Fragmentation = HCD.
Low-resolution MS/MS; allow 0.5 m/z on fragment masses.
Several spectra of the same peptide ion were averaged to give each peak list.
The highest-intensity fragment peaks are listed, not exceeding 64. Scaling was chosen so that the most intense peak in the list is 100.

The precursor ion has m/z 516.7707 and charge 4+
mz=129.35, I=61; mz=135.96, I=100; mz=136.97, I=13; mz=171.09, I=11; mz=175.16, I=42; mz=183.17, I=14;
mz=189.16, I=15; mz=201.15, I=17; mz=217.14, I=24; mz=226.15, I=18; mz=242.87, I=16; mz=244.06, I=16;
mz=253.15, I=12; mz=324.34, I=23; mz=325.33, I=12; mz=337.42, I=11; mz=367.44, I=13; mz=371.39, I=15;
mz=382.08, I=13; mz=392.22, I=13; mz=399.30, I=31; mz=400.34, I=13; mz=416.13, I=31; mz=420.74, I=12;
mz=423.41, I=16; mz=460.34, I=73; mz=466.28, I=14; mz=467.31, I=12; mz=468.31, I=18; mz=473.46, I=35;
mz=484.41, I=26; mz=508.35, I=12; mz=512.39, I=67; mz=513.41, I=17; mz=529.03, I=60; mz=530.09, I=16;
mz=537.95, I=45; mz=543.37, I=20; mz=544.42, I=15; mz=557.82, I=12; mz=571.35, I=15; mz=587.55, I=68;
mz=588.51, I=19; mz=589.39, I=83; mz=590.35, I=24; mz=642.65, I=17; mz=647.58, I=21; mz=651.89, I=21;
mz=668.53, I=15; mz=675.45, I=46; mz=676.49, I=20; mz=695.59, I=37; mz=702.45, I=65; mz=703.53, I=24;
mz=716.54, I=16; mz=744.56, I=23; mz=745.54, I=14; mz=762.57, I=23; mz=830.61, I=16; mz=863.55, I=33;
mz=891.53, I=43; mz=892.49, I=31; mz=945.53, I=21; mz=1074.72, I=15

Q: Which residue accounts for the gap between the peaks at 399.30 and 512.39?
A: The gap comes to 113.09. The residue that fits is leucine or isoleucine (L/I), residue mass 113.08.

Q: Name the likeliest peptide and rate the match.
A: LRELYSEVEDKIEGIDR (confidence 99%)

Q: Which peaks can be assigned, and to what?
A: 175.16 [y1], 371.39 [a3], 392.22 [y10^3], 399.30 [b3], 460.34 [y4], 473.46 [y8^2], 484.41 [a4], 512.39 [b4], 513.41 [b4 M+1], 537.95 [y9^2], 571.35 [y5-H2O], 587.55 [y10^2], 589.39 [y5], 590.35 [y5 M+1], 651.89 [y11^2], 675.45 [b5], 676.49 [b5 M+1], 695.59 [y12^2], 702.45 [y6], 703.53 [y6 M+1], 744.56 [b6-H2O], 745.54 [b6-H2O M+1], 762.57 [b6], 830.61 [y7], 863.55 [a7], 891.53 [b7], 892.49 [b7 M+1], 945.53 [y8 or b16^2], 1074.72 [y9]

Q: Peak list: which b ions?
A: b3, b4, b5, b6 and b7.

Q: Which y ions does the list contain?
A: y1, y4, y5, y6, y7, y8, y9, y10, y11 and y12.